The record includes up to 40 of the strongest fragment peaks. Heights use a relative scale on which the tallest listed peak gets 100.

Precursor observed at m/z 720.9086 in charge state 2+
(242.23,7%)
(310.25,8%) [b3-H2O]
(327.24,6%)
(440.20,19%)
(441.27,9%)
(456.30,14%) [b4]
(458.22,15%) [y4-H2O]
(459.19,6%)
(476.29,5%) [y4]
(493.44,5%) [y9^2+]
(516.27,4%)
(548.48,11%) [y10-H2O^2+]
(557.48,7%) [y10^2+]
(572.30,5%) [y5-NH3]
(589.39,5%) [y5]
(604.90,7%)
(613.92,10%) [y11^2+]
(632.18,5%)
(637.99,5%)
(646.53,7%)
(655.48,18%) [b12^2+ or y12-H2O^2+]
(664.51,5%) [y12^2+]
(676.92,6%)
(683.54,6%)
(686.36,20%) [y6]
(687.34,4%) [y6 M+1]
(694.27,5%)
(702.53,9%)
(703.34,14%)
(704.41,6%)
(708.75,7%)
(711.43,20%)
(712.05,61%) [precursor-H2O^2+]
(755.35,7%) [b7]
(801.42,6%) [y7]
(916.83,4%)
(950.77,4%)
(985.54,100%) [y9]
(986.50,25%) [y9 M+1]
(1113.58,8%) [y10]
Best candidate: LTIQPSDPISRTL
Confidence: 99%
Other possibilities: none found
Mass error: +3.0 ppm; Bonds covered: 8 of 12; Protein's organism: Homo sapiens; Precursor neutral mass: 1439.803 Da; Order taken from the database: P5-S6, S10-L13

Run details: Organism: Homo sapiens. The sample: method: Orbitrap Fusion Lumos, chymotrypsin digest, CID. Proteins were digested with chymotrypsin. The fragments were produced by CID. The fragment scans are low resolution (about ±0.5 m/z).